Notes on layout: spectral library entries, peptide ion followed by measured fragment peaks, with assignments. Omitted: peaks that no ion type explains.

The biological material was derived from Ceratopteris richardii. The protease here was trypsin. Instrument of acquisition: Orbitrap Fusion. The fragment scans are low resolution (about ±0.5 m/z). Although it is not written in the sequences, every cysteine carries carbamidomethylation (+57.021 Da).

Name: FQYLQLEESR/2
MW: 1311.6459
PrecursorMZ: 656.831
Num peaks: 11
276.1 16 b2
439.1 18 b3
520.1 16 y4
535.3 16 b4-NH3
583.3 27 y9++
633.2 28 y5
647.6 100 p-H2O++
761.4 29 y6
874.5 25 y7
1037.4 74 y8
1038.5 30 y8 13C
Estimated probability: 0.99

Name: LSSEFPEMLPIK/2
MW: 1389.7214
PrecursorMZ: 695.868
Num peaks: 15
357.3 22 y3
417.2 9 b4
470.3 11 y4
564.3 28 b5
565.3 11 b5 13C
587.0 64 y10-H2O++
601.3 10 y5
639.5 16 y11++
687.0 59 p-H2O++
827.5 100 y7
921.3 9 b8
974.5 27 y8
1034.5 22 b9
1035.4 14 b9 13C
1190.5 19 y10
Estimated probability: 0.99

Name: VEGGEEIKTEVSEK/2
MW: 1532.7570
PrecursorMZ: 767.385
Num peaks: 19
462.2 21 y4
531.5 7 y9++
624.7 7 y11++
653.2 100 y12++
675.0 8 y6-NH3
692.1 37 y6
693.1 8 y6 13C
714.1 11 b7
758.4 31 p-H2O++
820.1 15 y7
933.3 8 y8
1062.3 14 y9
1063.2 11 y9 13C
1072.2 9 b10
1171.3 12 b11
1172.1 7 b11 13C
1191.5 8 y10
1258.2 9 b12
1305.3 10 y12
Estimated probability: 0.99